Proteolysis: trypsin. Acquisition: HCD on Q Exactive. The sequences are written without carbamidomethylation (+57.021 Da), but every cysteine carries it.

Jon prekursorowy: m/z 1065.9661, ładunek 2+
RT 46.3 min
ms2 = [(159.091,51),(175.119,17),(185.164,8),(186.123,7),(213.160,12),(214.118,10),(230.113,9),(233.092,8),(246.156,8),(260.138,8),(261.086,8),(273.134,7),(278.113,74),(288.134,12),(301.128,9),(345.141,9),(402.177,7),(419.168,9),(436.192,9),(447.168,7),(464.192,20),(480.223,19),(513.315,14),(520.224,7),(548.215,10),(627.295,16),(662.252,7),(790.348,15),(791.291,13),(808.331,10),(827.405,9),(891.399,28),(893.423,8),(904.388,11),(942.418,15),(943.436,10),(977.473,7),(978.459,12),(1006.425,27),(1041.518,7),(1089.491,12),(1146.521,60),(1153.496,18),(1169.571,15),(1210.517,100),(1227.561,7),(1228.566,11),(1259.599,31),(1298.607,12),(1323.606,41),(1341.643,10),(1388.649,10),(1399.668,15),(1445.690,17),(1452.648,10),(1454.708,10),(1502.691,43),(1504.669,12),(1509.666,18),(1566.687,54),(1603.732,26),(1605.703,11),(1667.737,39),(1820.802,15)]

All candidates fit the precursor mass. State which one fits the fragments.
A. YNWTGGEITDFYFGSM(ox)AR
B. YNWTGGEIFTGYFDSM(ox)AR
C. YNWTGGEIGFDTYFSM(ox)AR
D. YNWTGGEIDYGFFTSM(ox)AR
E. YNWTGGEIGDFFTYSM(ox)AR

C, which is YNWTGGEIGFDTYFSM(ox)AR.

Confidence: 99%
Assignments: 159.091: Imm-W | 175.119: y1 | 246.156: y2 | 260.138: internal WT-CO | 261.086: b2-NH3 | 273.134: internal NW-CO | 278.113: b2 | 288.134: internal WT | 301.128: internal NW | 345.141: internal TGGE | 402.177: internal NWT | 447.168: b3-NH3 | 464.192: b3 | 480.223: y4 | 548.215: b4-NH3 | 627.295: y5 | 662.252: b6-NH3 | 790.348: y6 | 791.291: b7-NH3 | 808.331: b7 | 827.405: y7-CH4SO | 891.399: y7 | 904.388: b8-NH3 | 1006.425: y8 | 1089.491: y9-CH4SO | 1146.521: y10-CH4SO | 1153.496: y9 | 1210.517: y10 | 1259.599: y11-CH4SO | 1323.606: y11 | 1388.649: y12-CH4SO | 1452.648: y12 | 1502.691: y14-CH4SO | 1509.666: y13 | 1566.687: y14 | 1603.732: y15-CH4SO | 1667.737: y15